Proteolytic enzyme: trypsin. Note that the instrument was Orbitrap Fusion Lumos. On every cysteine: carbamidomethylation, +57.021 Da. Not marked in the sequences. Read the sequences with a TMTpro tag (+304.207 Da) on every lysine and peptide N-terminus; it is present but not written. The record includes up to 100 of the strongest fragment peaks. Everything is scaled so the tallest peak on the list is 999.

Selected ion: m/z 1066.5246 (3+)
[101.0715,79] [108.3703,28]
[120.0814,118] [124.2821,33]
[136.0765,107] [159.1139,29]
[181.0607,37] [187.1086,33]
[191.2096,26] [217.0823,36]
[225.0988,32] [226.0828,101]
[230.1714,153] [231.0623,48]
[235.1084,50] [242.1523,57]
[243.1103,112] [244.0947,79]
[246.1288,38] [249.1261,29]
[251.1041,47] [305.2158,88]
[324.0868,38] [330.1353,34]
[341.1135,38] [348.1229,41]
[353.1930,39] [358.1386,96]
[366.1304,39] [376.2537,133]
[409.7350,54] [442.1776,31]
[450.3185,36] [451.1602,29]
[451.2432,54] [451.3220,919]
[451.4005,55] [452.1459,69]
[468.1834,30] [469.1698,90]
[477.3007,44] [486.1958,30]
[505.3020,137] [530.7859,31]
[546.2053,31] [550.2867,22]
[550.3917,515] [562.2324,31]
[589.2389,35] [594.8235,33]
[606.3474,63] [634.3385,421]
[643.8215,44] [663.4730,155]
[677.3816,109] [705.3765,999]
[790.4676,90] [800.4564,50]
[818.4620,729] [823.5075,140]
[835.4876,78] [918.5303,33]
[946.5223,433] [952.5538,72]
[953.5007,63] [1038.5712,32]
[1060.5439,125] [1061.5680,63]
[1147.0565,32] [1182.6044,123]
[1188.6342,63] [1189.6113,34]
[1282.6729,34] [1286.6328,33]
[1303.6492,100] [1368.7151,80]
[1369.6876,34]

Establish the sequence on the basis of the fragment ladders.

The precursor m/z of 1066.5246 at charge 3+ translates to a neutral mass of 3196.552 Da.

From a start of water plus a proton (19.018), the y ions read from the C-terminal end:
y1 451.3220: +432.3042 = K(+304.21)
y2 550.3917: +99.0697 = V
y3 663.4730: +113.0813 = L/I
y4 823.5075: +160.0345 = C(+57.02)
y5 952.5538: +129.0463 = E
y7 1182.6044: +230.0506 = a gap consistent with D + D
y9 1368.7151: +186.1107 = a gap that fits S + V (order open)
Delta mass, final y ion to intact peptide (MH+): 1828.84 = a gap, left open

Reading the b ions from the N-terminus, with a proton (1.007) as the start:
b1 376.2537: +375.2464 = A with the terminal +304.21
b2 505.3020: +129.0483 = E
b3 634.3385: +129.0365 = E
b4 705.3765: +71.0380 = A
b5 818.4620: +113.0855 = L/I
b6 946.5223: +128.0603 = Q
b8 1188.6342: +242.1119 = a gap that fits E + L/I, or N + Q (order open)
b9 1303.6492: +115.0150 = D

Between the cleavages of b 1303.6492 and y 1368.7151, by the precursor mass: 526.20 = a gap, left open

So far the sequence reads AEEALQ[242.1119 Da]D[526.20 Da][186.1107 Da][230.0506 Da]ECLVK, with masses in place of the unread parts. Each L may be isoleucine.

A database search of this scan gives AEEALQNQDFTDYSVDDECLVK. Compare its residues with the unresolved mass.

Gap 242.1119 -> NQ (242.102)
Gap 526.20 -> FTDY (526.206)
Gap 186.1107 -> SV (186.100)
Gap 230.0506 -> DD (230.054)
Its calculated mass is 3196.537 Da, and the precursor gives 3196.552.

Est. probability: 0.99
Identified fragments: 451.3220 (y1) | 550.3917 (y2) | 663.4730 (y3) | 823.5075 (y4) | 952.5538 (y5) | 1182.6044 (y7) | 1368.7151 (y9) | 376.2537 (b1) | 505.3020 (b2) | 634.3385 (b3) | 705.3765 (b4) | 818.4620 (b5) | 946.5223 (b6) | 1188.6342 (b8) | 1303.6492 (b9) | 800.4564 (b5-H2O) | 1286.6328 (b9-NH3) | 477.3007 (a2) | 606.3474 (a3) | 677.3816 (a4) | 790.4676 (a5) | 918.5303 (a6) | 159.1139 (int. SV-CO) | 187.1086 (int. SV) | 217.0823 (int. TD) | 231.0623 (int. DD) | 242.1523 (int. LQ) | 243.1103 (int. QN) | 244.0947 (int. QD) | 249.1261 (int. FT) | 251.1041 (int. YS) | 348.1229 (int. DYS-H2O) | 358.1386 (int. NQD) | 366.1304 (int. DYS) | 486.1958 (int. QNQD) | 101.0715 (immonium Q) | 120.0814 (immonium F) | 136.0765 (immonium Y) | 305.2158 (tag ion)